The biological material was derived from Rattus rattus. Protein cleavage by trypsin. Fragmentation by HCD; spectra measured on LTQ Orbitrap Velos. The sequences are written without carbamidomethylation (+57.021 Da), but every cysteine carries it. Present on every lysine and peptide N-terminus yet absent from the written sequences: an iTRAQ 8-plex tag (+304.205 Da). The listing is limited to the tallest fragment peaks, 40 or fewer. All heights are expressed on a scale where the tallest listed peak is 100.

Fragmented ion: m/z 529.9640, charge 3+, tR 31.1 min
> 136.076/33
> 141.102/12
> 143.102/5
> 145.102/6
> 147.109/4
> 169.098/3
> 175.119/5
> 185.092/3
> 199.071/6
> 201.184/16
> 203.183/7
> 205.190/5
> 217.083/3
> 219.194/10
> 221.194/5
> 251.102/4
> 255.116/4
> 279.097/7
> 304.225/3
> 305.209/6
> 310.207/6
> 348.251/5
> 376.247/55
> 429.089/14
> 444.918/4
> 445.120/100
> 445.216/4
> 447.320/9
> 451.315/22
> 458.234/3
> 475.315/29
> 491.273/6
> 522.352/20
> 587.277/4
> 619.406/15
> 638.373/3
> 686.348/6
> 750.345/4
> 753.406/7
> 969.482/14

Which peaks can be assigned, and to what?
451.315 y1, 522.352 y2, 619.406 y3, 310.207 y3 2+, 376.247 b1, 475.315 b2, 638.373 b3, 753.406 b4, 969.482 b6, 348.251 a1, 447.320 a2, 141.102 int(PA-CO), 169.098 int(PA), 199.071 int(DT-H2O), 217.083 int(DT), 251.102 int(YD-CO), 279.097 int(YD), 136.076 Imm-Y, 305.209 cleaved tag

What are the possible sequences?
AVYDTDPAK
Confidence in the match: very high

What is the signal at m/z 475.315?
The ion observed at m/z 475.315 is b2. It represents the first 2 residues (AV), charge 1+.

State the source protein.
Glycolipid transfer protein (GLTP, B0BNM9, Rattus norvegicus), residues 58 to 66.

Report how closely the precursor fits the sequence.
Computed m/z 529.9661, giving -4.0 ppm error.